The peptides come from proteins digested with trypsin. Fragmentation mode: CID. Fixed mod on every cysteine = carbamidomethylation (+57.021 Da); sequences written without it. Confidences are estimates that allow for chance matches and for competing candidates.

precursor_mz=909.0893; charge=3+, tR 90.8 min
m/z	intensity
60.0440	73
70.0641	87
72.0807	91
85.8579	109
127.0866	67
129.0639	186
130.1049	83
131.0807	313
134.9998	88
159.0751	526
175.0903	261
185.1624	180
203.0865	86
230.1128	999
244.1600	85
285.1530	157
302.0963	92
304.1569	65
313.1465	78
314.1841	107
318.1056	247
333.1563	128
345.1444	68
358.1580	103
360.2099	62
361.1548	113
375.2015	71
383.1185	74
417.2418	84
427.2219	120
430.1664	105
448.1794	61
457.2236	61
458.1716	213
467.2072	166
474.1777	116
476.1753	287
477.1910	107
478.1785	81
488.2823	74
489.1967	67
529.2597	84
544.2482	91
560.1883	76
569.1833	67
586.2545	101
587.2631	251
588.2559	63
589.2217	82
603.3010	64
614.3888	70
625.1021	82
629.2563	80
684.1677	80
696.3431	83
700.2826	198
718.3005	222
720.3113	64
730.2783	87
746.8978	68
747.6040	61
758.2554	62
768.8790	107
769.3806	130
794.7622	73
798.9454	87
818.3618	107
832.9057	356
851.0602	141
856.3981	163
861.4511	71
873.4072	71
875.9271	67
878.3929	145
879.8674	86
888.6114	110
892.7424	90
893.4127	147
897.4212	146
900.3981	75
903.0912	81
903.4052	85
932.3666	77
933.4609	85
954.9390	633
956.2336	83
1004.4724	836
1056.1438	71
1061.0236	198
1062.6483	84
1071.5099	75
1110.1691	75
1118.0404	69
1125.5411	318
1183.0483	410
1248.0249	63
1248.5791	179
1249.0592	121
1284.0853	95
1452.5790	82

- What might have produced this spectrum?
  SAAMDELVDEGAFDEVLSDKDAIER (0.99)

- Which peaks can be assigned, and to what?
  a1 at 60.0440, immonium V at 72.0807, internal-GA at 129.0639, a2 at 131.0807, b2 at 159.0751, b3 at 230.1128, internal-DEG at 302.0963, y2 at 304.1569, a4 at 333.1563, internal-DEL at 358.1580, b4 at 361.1548, y3 at 417.2418, internal-DELV at 457.2236, b5-H2O at 458.1716, b5 at 476.1753, y4 at 488.2823, internal-MDEL at 489.1967, y5 at 603.3010, b7-H2O at 700.2826, b7 at 718.3005, y13++ at 768.8790, y13++ 13C at 769.3806, y15++ at 832.9057, y23+++ at 856.3981, y16++ at 897.4212, parent-H2O+++ at 903.0912, parent-NH3+++ at 903.4052, y8 at 933.4609, y17++ at 954.9390, y18++ at 1004.4724, y19++ at 1061.0236, y20++ at 1125.5411, y21++ at 1183.0483, y22++ at 1248.5791, y23++ at 1284.0853